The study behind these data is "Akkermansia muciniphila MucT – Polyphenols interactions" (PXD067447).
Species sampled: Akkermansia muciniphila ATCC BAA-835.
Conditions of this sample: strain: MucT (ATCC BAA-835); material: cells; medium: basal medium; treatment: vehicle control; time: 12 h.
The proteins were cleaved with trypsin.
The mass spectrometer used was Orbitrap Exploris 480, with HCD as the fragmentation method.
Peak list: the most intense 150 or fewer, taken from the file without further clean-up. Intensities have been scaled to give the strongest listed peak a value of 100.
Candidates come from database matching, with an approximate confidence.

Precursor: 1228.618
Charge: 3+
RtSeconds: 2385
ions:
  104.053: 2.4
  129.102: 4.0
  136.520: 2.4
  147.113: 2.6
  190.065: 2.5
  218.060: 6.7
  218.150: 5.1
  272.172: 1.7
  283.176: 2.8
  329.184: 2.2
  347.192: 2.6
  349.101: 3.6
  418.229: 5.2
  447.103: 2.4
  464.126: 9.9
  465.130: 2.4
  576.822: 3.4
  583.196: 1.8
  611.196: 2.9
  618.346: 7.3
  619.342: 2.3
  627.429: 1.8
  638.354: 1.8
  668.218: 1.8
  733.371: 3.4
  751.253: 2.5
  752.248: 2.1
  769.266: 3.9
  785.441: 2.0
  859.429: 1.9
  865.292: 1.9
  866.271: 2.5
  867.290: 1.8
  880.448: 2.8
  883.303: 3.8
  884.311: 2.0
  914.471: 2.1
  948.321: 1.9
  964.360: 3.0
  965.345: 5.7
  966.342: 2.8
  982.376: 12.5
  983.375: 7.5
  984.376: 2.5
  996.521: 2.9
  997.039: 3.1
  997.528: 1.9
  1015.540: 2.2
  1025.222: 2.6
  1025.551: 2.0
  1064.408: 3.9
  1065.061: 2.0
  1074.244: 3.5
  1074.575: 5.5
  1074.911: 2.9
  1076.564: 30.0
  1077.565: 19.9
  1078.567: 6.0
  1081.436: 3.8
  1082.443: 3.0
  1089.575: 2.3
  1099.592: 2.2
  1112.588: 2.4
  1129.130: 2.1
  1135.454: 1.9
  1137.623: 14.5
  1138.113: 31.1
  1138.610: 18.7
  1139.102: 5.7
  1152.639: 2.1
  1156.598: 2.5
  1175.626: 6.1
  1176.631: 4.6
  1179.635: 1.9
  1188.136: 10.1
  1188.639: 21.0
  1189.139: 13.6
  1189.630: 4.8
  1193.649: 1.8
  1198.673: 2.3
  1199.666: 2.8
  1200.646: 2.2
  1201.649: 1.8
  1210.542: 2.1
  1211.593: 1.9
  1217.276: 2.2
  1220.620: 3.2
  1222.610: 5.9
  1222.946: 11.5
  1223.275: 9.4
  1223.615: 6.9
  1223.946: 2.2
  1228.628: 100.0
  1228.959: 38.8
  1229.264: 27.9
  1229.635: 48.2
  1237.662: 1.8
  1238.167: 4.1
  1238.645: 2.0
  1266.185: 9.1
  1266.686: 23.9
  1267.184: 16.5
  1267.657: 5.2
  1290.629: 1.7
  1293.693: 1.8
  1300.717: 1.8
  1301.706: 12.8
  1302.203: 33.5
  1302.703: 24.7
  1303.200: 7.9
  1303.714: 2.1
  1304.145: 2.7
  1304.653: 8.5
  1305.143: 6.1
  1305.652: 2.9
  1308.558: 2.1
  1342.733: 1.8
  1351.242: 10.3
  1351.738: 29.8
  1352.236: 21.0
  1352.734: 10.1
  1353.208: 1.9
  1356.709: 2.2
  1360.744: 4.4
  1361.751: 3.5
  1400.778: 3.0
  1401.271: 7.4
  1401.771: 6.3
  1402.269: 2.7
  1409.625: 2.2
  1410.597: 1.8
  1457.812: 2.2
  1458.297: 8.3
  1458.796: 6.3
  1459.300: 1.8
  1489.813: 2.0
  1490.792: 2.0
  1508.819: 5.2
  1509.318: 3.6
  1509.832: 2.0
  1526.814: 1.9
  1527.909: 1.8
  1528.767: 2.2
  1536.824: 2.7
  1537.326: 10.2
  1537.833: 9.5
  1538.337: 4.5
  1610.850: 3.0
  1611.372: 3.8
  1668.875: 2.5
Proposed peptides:
1) NCMDFGTNVVAGVTPGKGGQLFEGKVPVFDTVAEAK via the M+1 peak, highly likely, 85%
Molecular formula: C163H256N42O51S2 | Monoisotopic mass: 3681.8171 Da | Bonds covered: 25 of 35 | Species: Akkermansia muciniphila | Measured neutral mass: 3682.832 Da (M+1 peak)
Matched peaks: 147.113 is y1+, 218.150 is y2+, 347.192 is y3+, 418.229 is y4+, 618.346 is y6+, 733.371 is y7+, 880.448 is y8+, 1076.564 is y10+, 1175.626 is y11+, 1360.744 is y13+, 1489.813 is y14+, 996.521 is y19++, 1137.623 is y22++, 1188.136 is y23++, 1237.662 is y24++, 1266.185 is y25++, 1301.706 is y26++, 1351.242 is y27++, 1400.778 is y28++, 1457.812 is y29++, 1536.824 is y31++, 218.060 is b2+, 349.101 is b3+, 464.126 is b4+, 611.196 is b5+, 668.218 is b6+, 769.266 is b7+, 883.303 is b8+, 982.376 is b9+, 1081.436 is b10+, 1308.558 is b13+, 1409.625 is b14+, 1304.145 is b26++, 129.102 is y1-H2O+, 329.184 is y3-H2O+, 1342.733 is y13-H2O+, 1179.635 is y23-NH3++, 447.103 is b4-NH3+, 751.253 is b7-H2O+, 865.292 is b8-H2O+, 866.271 is b8-NH3+, 964.360 is b9-H2O+, 965.345 is b9-NH3+, 1064.408 is b10-NH3+, 1135.454 is b11-NH3+, 190.065 is a2+, 1222.610 is precursor-NH3+++, 283.176 is PGK internal, 104.053 is immonium M, 465.130 is b4+ isotope, 884.311 is b8+ isotope, 966.342 is b9-NH3+ isotope, 983.375 is b9+ isotope, 984.376 is b9+ 2nd isotope, 1077.565 is y10+ isotope, 1078.567 is y10+ 2nd isotope, 1082.443 is b10+ isotope, 1176.631 is y11+ isotope, 1188.639 is y23++ isotope, 1189.139 is y23++ 2nd isotope, 1189.630 is y23++ 3rd isotope, 1222.946 is precursor-NH3+++ isotope, 1223.275 is precursor-NH3+++ 2nd isotope, 1223.615 is precursor-NH3+++ 3rd isotope, 1238.167 is y24++ isotope, 1266.686 is y25++ isotope, 1267.184 is y25++ 2nd isotope, 1302.203 is y26++ isotope, 1302.703 is y26++ 2nd isotope, 1303.200 is y26++ 3rd isotope, 1304.653 is b26++ isotope, 1351.738 is y27++ isotope, 1352.236 is y27++ 2nd isotope, 1352.734 is y27++ 3rd isotope, 1361.751 is y13+ isotope, 1401.271 is y28++ isotope, 1401.771 is y28++ 2nd isotope, 1402.269 is y28++ 3rd isotope, 1537.326 is y31++ isotope, 1537.833 is y31++ 2nd isotope, 1538.337 is y31++ 3rd isotope